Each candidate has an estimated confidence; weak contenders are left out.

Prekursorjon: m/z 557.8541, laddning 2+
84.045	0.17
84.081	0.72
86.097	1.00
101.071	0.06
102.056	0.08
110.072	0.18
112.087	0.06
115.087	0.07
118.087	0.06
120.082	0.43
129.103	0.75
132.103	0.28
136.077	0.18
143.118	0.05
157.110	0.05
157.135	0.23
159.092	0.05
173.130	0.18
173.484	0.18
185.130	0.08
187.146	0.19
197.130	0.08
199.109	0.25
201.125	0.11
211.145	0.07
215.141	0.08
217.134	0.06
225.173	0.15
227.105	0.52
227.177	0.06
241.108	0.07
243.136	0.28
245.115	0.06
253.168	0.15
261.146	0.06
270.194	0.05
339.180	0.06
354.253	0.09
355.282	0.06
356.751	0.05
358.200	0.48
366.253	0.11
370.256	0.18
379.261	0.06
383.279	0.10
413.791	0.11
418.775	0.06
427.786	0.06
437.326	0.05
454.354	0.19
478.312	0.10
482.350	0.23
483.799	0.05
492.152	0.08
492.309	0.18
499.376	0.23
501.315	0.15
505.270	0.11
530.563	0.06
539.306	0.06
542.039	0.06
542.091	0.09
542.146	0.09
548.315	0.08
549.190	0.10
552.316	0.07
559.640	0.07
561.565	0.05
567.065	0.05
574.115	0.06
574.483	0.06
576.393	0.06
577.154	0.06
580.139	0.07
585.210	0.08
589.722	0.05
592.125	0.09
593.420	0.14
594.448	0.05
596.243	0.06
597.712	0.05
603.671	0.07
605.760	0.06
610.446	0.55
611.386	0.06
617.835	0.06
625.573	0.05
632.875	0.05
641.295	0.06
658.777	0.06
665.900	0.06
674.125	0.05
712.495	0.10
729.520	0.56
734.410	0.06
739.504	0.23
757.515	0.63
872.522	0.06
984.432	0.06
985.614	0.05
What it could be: {"RLLVKFPEL": "99%"}
Modifications: none | Theoretical neutral mass: 1113.6910 Da | Error: +2.4 ppm | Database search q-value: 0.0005 | Species: Homo sapiens | Order taken from the database: R1-L2
Peak annotations: 84.045 = immonium E-H2O, 84.081 = immonium K-NH3, 86.097 = immonium L/I, 102.056 = immonium E, 112.087 = immonium R-NH3, 120.082 = immonium F, 132.103 = y1, 243.136 = y2-H2O, 253.168 = b2-NH3, 261.146 = y2, 270.194 = b2, 355.282 = a3, 358.200 = y3, 366.253 = b3-NH3, 370.256 = b6-H2O^2, 379.261 = b6^2, 383.279 = b3, 427.786 = b7^2, 454.354 = a4, 482.350 = b4, 483.799 = b8-NH3^2, 492.309 = b8^2, 505.270 = y4, 593.420 = b5-NH3, 610.446 = b5, 729.520 = a6, 739.504 = b6-H2O, 757.515 = b6

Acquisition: The material is from Homo sapiens. The sample: run type: fraction series; strain: SK-N-MC expressing HLA-A*02:01; material: cells; health: Ewing sarcoma; treatment: interferon gamma; dose: 100 IU/mL; time: 24 h; extract: HLA class I peptides (bb7.2 immunoprecipitation); fraction: 3. The peptides went into the measurement without being digested by a protease. The mass spectrometer used was Orbitrap Fusion, with HCD as the fragmentation method.